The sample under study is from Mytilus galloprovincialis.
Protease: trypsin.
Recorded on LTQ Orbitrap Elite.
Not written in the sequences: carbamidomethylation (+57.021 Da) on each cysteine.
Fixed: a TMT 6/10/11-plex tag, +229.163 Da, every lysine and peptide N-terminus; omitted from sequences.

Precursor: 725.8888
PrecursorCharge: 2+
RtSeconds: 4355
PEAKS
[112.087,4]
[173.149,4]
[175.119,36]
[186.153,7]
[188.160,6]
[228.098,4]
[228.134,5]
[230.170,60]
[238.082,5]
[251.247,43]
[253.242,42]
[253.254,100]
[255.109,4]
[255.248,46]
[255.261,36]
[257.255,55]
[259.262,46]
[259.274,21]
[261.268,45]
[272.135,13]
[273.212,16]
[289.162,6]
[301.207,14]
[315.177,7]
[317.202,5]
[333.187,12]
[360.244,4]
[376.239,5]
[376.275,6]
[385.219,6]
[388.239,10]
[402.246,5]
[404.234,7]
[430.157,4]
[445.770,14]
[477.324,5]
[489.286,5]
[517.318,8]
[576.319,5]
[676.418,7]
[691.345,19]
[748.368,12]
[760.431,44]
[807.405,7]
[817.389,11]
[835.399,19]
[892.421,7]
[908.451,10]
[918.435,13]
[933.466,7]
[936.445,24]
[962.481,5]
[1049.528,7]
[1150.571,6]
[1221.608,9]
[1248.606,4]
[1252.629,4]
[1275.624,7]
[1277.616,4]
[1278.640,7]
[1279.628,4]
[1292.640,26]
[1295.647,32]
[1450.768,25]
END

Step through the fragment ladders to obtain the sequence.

Given a precursor m/z of 725.8888 and a charge of 2+, the neutral mass equals 1449.763 Da.

y ladder from the C-terminus, baseline water + proton = 19.018:
y1 175.119: +156.101 = R
y2 289.162: +114.043 = N
y3 402.246: +113.084 = L/I
y 760.431: +358.185 = an unread stretch
y 962.481: +202.050 = a mass that would fit D + S
y 1150.571: +188.090 = a mass that would fit S + T
End of the y ladder to MH+: 300.20 = A with the terminal +229.16

We read the b series from the N-terminus, starting from a proton (1.007):
b1 301.207: +300.200 = A with the terminal +229.16
b2 388.239: +87.032 = S
b3 489.286: +101.047 = T
b4 576.319: +87.033 = S
b5 691.345: +115.026 = D
b6 748.368: +57.023 = G
b7 835.399: +87.031 = S
b8 936.445: +101.046 = T
b9 1049.528: +113.083 = L/I
Gap between the last b ion and the whole peptide (MH+, less water): 383.23 = an unread stretch

The matched peptide reads ASTSDGSTILNR and has a calculated mass of 1449.763 Da. The ladders do not distinguish L from I.

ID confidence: secure
Labelled peaks:
ion	m/z
intact tag	230.170
y7	760.431
y1	175.119
precursor	1450.768
b8	936.445
b5	691.345
b7	835.399
a1	273.212
b1	301.207
y2-NH3	272.135
b8-H2O	918.435
b6	748.368
b7-H2O	817.389
b2	388.239
a8	908.451
b9	1049.528
a7	807.405
y11	1150.571
y2	289.162
y3-NH3	385.219
b3	489.286
b4	576.319
y9	962.481
y3	402.246
imm(R-NH3)	112.087
a2	360.244